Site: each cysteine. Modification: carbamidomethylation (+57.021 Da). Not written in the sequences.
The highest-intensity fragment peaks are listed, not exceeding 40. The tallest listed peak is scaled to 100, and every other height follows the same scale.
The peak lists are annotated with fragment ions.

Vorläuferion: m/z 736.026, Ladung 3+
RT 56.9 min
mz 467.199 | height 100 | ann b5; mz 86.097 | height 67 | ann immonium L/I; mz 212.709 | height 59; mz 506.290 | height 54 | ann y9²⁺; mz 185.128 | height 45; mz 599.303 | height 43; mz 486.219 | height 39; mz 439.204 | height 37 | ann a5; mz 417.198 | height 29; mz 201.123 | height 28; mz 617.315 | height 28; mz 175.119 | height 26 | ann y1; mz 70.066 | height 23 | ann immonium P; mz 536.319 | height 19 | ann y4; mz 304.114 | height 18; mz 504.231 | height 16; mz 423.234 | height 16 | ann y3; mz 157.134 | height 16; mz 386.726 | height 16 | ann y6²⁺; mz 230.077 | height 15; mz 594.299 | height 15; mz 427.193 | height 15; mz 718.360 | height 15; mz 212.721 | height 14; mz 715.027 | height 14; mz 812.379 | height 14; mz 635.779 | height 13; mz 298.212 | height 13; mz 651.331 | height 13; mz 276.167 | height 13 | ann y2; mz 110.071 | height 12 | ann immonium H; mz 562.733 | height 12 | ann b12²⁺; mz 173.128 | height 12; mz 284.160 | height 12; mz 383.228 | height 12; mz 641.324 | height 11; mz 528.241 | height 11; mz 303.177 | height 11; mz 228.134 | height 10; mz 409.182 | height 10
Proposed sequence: ANSGHPGAPMGM[Oxidation]APAAHVLFTR
P(correct): 60%
Alternatives: ANSGHPGAPM[Oxidation]GMAPAAHVLFTR (prob. 30%)
The peaks do not settle the modification site.
Source protein: Transketolase (CNAG_07445, J9VL23); Measured neutral mass: 2205.056 Da

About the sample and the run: Organism(s): Cryptococcus neoformans VNI. Sample details: strain: clinical isolate 2807 (VNI); material: cytoplasmic protein extract of yeast cells; medium: minimal medium. Enzymatic digestion was performed using trypsin. Measured on Q Exactive HF.